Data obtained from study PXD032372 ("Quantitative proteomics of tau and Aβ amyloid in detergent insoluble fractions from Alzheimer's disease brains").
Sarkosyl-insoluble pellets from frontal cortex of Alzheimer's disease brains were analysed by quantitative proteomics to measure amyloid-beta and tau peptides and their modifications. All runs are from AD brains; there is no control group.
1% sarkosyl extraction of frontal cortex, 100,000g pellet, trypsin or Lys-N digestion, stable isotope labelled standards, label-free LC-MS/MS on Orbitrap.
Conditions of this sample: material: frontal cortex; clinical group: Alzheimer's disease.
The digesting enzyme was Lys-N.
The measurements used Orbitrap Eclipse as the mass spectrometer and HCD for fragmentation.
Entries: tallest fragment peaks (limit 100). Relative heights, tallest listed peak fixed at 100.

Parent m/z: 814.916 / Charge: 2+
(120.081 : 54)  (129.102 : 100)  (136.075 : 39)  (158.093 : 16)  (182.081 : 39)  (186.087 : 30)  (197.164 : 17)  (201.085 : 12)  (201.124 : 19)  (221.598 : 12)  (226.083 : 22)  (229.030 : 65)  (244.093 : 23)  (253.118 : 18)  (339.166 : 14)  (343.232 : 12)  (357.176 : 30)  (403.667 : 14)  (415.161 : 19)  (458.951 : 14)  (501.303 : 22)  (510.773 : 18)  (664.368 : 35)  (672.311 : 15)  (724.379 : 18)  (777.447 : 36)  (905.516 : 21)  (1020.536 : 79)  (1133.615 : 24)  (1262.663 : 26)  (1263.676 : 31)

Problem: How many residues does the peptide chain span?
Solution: 14 residues long.

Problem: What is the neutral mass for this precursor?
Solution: (m/z − 1.00728) × 2 = 1627.817 Da.

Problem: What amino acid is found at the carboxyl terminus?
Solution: Y, tyrosine.

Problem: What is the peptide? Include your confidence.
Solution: KITSAYLQDIENAY (90%)

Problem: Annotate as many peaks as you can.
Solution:
1020.536 b9
136.075 Y immonium
182.081 y1
777.447 b7
664.368 b6
1263.676 b11 13C
357.176 LQD internal
186.087 NA internal
1262.663 b11
1133.615 b10
244.093 QD internal
501.303 b5
905.516 b8
510.773 b9(2+)
724.379 b13(2+)
253.118 y2
158.093 NA-28 internal
343.232 b3

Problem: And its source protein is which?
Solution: NADH dehydrogenase [ubiquinone] 1 alpha subcomplex subunit 10, mitochondrial (NDUFA10, O95299), residues 228 to 241.

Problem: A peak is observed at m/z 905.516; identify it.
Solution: Peak at m/z 905.516, assigned b8: the first 8 residues (KITSAYLQ), charge 1+.

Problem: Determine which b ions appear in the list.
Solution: b3, b5, b6, b7, b8, b9, b10, b11 and b13.

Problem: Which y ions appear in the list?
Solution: y1 and y2.